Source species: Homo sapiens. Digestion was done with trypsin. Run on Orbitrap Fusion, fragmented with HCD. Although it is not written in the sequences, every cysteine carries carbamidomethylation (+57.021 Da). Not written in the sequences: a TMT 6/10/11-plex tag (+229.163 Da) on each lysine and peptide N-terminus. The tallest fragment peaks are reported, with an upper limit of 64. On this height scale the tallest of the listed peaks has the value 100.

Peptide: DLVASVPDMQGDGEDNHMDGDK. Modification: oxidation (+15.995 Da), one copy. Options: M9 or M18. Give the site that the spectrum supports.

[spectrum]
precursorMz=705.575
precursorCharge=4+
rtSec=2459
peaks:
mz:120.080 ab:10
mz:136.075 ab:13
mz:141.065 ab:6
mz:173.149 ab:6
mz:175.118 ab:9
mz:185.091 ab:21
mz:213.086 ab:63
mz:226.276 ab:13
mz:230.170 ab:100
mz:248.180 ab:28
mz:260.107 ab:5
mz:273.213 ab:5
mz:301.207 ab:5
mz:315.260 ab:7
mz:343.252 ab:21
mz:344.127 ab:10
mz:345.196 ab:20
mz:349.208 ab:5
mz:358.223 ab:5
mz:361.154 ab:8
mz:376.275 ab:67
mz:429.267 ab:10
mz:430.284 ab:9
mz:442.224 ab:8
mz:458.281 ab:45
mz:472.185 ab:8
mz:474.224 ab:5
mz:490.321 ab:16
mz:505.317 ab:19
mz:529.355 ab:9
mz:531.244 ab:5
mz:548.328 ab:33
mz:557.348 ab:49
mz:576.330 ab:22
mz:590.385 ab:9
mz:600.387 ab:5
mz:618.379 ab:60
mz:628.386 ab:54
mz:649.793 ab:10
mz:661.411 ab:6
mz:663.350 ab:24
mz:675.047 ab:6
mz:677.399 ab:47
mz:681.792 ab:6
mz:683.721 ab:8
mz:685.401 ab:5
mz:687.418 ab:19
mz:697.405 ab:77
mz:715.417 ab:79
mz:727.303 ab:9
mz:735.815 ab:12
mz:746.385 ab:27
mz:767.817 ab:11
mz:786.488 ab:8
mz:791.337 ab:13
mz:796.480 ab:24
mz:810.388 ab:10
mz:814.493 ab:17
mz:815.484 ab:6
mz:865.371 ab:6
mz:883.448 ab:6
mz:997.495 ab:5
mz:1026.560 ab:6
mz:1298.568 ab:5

The site of modification is M18; the peptide is DLVASVPDMQGDGEDNHM[Oxidation]DGDK. The evidence from y(10)++ at 681.792, y(12)++ at 767.817 and y(5) at 810.388 fits M18 and not M9.

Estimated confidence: 0.99
Peak identities: internal PD-CO 185.091 | internal PD 213.086 | cleaved tag 230.170 | internal MQ 260.107 | internal PDM 344.127 | b(1) 345.196 | y(1) 376.275 | a(2) 430.284 | y(6)-CH4SO++ 442.224 | b(2) 458.281 | internal PDMQ 472.185 | y(6)++ 474.224 | a(3) 529.355 | y(7)++ 531.244 | y(3) 548.328 | b(3) 557.348 | a(4) 600.387 | b(4) 628.386 | y(10)-CH4SO++ 649.793 | y(4) 663.350 | y(10)++ 681.792 | a(5) 687.418 | b(5)-H2O 697.405 | b(5) 715.417 | y(12)-CH4SO++ 735.815 | y(5)-CH4SO 746.385 | y(12)++ 767.817 | a(6) 786.488 | b(6)-H2O 796.480 | y(5) 810.388 | b(6) 814.493 | y(6)-CH4SO 883.448 | b(8) 1026.560